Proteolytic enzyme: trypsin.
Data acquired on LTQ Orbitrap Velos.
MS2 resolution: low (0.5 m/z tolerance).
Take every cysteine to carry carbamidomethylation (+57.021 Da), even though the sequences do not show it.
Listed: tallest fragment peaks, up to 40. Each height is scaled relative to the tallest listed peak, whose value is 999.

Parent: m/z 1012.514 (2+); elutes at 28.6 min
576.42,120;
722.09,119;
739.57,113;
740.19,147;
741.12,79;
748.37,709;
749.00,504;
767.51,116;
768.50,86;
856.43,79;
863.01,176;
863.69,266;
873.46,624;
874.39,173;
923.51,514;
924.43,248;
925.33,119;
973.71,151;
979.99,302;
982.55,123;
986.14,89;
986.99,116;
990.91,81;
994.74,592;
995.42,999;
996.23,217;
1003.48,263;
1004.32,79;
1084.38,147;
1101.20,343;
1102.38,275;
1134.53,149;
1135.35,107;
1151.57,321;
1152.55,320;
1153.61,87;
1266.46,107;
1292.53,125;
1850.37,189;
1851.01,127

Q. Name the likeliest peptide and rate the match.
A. LGENDKTDLDVIRENHR (confidence 99%)

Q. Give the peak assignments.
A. y9 2+ (576.42), y12-H2O 2+ (739.57), b7-H2O (740.19), b7-H2O isotope (741.12), y12 2+ (748.37), b8-NH3 (856.43), y14 2+ (863.01), b8 (873.46), b8 isotope (874.39), y7 (923.51), y7 isotope (924.43), precursor-H2O 2+ (1003.48), b10-NH3 (1084.38), b10 (1101.20), b10 isotope (1102.38), y9-NH3 (1134.53), y9-NH3 isotope (1135.35), y9 (1151.57), y10 (1266.46)

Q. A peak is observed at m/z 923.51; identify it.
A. The peak at m/z 923.51 comes from y7, that is, the last 7 residues (VIRENHR), charge 1+.

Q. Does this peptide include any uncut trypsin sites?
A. 2, namely after K6 and R13.

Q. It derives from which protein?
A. Protein FRA10AC1 (FRA10AC1, Q70Z53), residues 98 to 114.